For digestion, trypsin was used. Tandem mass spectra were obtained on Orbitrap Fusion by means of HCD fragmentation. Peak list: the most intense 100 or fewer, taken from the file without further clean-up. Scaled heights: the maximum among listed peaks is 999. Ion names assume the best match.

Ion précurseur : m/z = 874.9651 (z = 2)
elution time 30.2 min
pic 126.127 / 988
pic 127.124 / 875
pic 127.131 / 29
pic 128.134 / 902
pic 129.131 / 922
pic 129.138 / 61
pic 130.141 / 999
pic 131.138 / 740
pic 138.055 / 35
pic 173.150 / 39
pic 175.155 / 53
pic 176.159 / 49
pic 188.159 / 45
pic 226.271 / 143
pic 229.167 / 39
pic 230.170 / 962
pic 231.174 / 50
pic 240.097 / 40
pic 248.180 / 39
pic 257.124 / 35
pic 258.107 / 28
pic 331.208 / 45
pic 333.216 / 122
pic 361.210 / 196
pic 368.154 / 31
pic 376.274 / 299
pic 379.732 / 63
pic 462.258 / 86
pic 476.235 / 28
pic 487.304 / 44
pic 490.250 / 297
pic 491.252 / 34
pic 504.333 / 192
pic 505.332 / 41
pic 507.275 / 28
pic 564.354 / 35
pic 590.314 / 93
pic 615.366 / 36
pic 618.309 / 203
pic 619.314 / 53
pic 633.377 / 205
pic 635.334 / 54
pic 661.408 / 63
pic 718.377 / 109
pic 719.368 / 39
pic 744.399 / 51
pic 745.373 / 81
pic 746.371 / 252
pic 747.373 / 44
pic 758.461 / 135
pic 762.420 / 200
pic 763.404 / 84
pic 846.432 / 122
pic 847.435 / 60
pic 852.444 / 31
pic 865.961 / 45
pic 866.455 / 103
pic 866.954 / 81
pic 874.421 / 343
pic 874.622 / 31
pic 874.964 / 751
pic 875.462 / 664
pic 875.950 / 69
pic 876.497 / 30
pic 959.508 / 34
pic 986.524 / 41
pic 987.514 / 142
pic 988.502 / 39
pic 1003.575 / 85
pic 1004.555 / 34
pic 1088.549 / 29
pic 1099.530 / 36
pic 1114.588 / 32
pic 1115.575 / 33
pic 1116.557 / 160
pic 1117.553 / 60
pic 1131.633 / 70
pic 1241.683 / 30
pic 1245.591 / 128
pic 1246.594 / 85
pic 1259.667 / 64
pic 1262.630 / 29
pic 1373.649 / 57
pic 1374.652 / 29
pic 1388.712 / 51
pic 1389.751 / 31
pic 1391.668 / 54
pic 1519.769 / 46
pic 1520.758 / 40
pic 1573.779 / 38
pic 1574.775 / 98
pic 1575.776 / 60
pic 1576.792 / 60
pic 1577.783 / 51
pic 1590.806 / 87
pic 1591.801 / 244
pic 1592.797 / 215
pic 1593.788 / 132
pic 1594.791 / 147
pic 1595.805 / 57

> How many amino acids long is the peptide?
It contains 10 residues.

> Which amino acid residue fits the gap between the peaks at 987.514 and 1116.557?
The two peaks differ by 129.043; this matches glutamate (E), residue mass 129.043.

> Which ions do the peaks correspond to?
{"376.274": "y1", "504.333": "y2", "633.377": "y3", "762.420": "y4", "1003.575": "y6", "1131.633": "y7", "1259.667": "y8", "1388.712": "y9", "361.210": "b1", "490.250": "b2", "618.309": "b3", "746.371": "b4", "987.514": "b6", "1116.557": "b7", "1245.591": "b8", "1373.649": "b9", "487.304": "y2-17", "615.366": "y3-18", "744.399": "y4-18", "986.524": "y6-17", "1114.588": "y7-17", "1241.683": "y8-18", "1099.530": "b7-17", "333.216": "a1", "462.258": "a2", "590.314": "a3", "718.377": "a4", "865.961": "prec-18^2", "866.455": "prec-17^2", "874.964": "prec^2", "240.097": "internal EQ-18", "257.124": "internal QQ", "258.107": "internal EQ", "230.170": "whole tag", "126.127": "reporter ion", "127.124": "reporter ion", "127.131": "reporter ion", "128.134": "reporter ion", "129.131": "reporter ion", "129.138": "reporter ion", "130.141": "reporter ion", "131.138": "reporter ion", "231.174": "whole tag M+1", "491.252": "b2 M+1", "505.332": "y2 M+1", "619.314": "b3 M+1", "747.373": "b4 M+1", "866.954": "prec-17^2 M+1", "875.462": "prec^2 M+1", "1117.553": "b7 M+1", "1246.594": "b8 M+1", "1374.652": "b9 M+1"}

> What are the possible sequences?
[TMT6plex]-MEQQQLEEQK[TMT6plex]
Confidence: almost certain

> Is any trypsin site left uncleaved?
Zero.

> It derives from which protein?
Lymphoid-specific helicase (HELLS, Q9NRZ9), residues 86 to 95.

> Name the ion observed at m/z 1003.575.
The ion y6 accounts for m/z 1003.575: the last 6 residues (QLEEQK), charge 1+.